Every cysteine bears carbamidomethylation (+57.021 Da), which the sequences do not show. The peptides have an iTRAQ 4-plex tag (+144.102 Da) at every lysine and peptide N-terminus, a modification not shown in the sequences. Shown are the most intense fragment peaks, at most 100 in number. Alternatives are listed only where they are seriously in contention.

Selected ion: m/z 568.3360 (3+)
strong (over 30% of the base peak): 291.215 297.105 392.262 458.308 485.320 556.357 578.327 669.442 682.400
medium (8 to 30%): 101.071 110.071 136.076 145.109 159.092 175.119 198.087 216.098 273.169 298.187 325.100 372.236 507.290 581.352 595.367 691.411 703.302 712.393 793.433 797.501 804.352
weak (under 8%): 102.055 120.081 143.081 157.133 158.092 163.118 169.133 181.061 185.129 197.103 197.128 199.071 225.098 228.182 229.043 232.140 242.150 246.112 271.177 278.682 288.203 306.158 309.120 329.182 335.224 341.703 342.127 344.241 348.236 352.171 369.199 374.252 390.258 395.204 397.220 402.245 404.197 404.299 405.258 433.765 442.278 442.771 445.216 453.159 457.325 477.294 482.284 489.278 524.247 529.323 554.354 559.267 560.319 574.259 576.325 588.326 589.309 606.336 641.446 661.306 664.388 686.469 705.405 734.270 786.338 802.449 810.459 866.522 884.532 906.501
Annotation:
291.215,y1 +K
392.262,y2 +T
507.290,y3 +D
578.327,y4 +A
691.411,y5 +L
906.501,y7 +SQ
273.169,b1 +Q
372.236,b2 +V
485.320,b3 +L
556.357,b4 +A
669.442,b5 +L
797.501,b6 +Q
884.532,b7 +S
374.252,y2-H2O
489.278,y3-H2O
560.319,y4-H2O
802.449,y6-NH3
866.522,b7-H2O
344.241,a2
457.325,a3
641.446,a5
157.133,int. LA-CO
185.129,int. LA
198.087,int. QS-H2O
216.098,int. QS
242.150,int. LQ
329.182,int. LQS
101.071,imm Q
145.109,tag ion
Sequence: QVLALQSQLADTK
Estimated confidence: 99%
Competing matches: nothing close
PTMs: only the fixed ones
Molecular formula: C69[13C]6H131N19[15N]2O23
Theoretical neutral mass: 1701.9869 Da
Precursor mass error: -0.4 ppm
Matched intensity: 50%
Backbone bonds with an ion: 12 of 12
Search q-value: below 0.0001
Observed mass: 1701.986 Da

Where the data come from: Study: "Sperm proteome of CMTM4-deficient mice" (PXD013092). Source organism: Mus musculus. Conditions of this sample: material: sperm; itraq mix: Cmtm4 knockout and wild type. The digestion used trypsin. Recorded on Q Exactive.